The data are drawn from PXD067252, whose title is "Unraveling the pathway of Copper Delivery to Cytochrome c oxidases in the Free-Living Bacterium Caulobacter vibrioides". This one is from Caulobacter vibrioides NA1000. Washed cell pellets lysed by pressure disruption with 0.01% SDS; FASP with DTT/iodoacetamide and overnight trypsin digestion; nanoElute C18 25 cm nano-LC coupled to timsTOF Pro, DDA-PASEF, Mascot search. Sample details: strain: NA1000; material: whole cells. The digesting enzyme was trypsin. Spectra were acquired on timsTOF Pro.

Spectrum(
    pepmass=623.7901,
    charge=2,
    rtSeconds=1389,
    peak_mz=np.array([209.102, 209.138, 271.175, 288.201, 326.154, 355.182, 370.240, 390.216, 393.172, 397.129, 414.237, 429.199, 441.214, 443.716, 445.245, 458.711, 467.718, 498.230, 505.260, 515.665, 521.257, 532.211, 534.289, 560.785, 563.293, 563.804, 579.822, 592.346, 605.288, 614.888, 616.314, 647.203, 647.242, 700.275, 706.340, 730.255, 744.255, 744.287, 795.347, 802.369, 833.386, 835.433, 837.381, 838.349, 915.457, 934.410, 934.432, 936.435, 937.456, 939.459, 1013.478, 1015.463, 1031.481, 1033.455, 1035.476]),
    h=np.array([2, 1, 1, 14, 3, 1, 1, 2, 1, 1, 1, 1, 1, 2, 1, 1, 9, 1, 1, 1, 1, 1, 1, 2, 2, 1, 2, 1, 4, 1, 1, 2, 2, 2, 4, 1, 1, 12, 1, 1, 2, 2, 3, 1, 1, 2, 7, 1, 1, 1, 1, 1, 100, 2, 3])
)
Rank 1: SQPPMTSDDLR [almost certain]
PTMs: none
Monoisotopic mass: 1245.5660 Da
Bonds covered: 6 of 10
Protein's organism: Caulobacter vibrioides
Residues whose order the peaks leave open: S1-Q2, S7-D9, L10-R11
Peak annotations:
mz,ion
288.201,y(2)
605.288,y(5)
706.340,y(6)
837.381,y(7)
934.432,y(8)
467.718,y(8)²⁺
1031.481,y(9)
271.175,y(2)-NH3
458.711,y(8)-H2O²⁺
1013.478,y(9)-H2O
393.172,b(4)-NH3
326.154,internal-PPM